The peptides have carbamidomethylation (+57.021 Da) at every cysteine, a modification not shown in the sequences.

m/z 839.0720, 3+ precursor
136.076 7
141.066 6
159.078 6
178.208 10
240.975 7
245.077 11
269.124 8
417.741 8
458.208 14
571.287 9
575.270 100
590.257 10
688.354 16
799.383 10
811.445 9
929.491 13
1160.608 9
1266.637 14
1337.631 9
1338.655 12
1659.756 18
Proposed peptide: GTQYGTPVM[Oxidation]NIASSYLQLPTDDK, 60% / other, 40%
Precursor neutral mass: 2514.194 Da
Ions assigned: y5 575.270, y6 688.354, internal PVM[Oxidation]N 458.208, y11 1266.637, y8 929.491, y7-NH3 799.383, b6-H2O 590.257, b3-H2O 269.124, immonium Y 136.076, b2 159.078, b2-H2O 141.066

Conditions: The study covers Spodoptera frugiperda and Trichoplusia ni. Protease: trypsin. Charge deconvolution was applied to those fragments whose charge was readable.